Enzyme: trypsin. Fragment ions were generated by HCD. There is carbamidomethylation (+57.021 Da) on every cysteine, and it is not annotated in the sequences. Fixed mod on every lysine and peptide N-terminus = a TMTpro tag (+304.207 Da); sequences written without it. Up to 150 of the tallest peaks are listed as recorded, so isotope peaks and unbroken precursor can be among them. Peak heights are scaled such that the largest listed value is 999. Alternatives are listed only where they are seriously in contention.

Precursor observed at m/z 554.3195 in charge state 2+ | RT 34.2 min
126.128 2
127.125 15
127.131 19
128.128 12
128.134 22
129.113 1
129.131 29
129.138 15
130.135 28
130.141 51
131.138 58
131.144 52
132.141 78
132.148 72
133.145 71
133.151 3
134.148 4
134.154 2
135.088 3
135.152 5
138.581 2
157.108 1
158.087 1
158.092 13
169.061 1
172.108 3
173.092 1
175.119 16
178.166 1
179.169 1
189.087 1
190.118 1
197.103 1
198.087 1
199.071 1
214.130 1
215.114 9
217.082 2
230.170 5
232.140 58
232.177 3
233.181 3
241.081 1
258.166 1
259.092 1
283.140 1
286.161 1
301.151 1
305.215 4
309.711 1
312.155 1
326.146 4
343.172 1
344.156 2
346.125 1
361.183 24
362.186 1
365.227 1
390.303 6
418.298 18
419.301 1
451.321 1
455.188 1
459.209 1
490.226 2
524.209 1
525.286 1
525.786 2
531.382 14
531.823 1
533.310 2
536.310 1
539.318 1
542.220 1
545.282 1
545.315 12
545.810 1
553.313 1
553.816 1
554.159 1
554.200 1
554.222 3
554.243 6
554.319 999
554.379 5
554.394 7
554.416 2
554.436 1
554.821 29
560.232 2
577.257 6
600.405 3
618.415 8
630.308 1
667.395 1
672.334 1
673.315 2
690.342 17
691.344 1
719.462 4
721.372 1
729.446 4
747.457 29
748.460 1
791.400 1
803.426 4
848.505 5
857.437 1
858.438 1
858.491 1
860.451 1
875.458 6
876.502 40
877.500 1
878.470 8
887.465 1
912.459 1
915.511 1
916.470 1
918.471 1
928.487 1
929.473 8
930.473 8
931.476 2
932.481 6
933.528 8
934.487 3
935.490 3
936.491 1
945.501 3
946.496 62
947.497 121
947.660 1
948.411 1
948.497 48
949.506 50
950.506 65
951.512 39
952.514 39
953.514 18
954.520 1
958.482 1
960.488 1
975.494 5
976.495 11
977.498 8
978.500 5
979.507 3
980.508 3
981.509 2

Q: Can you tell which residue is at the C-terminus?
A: R, arginine.

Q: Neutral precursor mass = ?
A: The neutral mass is 1106.624 Da, from (m/z − 1.00728) × 2.

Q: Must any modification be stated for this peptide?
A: Modifications to report: none.

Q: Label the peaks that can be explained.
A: precursor^2 at 554.319, reporter ion at 132.141, reporter ion at 132.148, reporter ion at 133.145, reporter ion at 131.138, y2 at 232.140, reporter ion at 131.144, reporter ion at 130.141, b5 at 876.502, reporter ion at 129.131, b4 at 747.457, reporter ion at 130.135, y3 at 361.183, reporter ion at 128.134, reporter ion at 127.131, b1 at 418.298, y6 at 690.342, y1 at 175.119, reporter ion at 129.138, reporter ion at 127.125, b2 at 531.382, y1-17 at 158.092, precursor-18^2 at 545.315, reporter ion at 128.128, y2-17 at 215.114, b3 at 618.415, b6 at 933.528, a1 at 390.303, y5 at 577.257, reporter ion at 135.152, a5 at 848.505, cleaved tag at 305.215, reporter ion at 134.148, b4-18 at 729.446, a4 at 719.462, reporter ion at 133.151, b3-18 at 600.405, y3-17 at 344.156, reporter ion at 134.154, y6-17 at 673.315, internal SE at 217.082, y5-17 at 560.232, reporter ion at 126.128, y4 at 490.226, y1-18 at 157.108, internal LSEE at 459.209, y3-18 at 343.172, internal SEE at 346.125, internal EE at 259.092, b5 M+1 at 877.500, y6 M+1 at 691.344, internal SE-28 at 189.087, b5-18 at 858.491, b6-18 at 915.511, b4 M+1 at 748.460, internal EE-18 at 241.081, y2-18 at 214.130, R immonium at 129.113, internal SE-18 at 199.071, b1 M+1 at 419.301, y6-18 at 672.334, y3 M+1 at 362.186

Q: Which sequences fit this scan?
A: ILSEEGR
Chance of being right: 99%

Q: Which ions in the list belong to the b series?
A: b1, b2, b3, b4, b5 and b6.

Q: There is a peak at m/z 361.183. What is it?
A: At m/z 361.183: y3, corresponding to the last 3 residues (EGR), charge 1+.

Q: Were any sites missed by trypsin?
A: The peptide contains none.

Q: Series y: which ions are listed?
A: y1, y2, y3, y4, y5 and y6.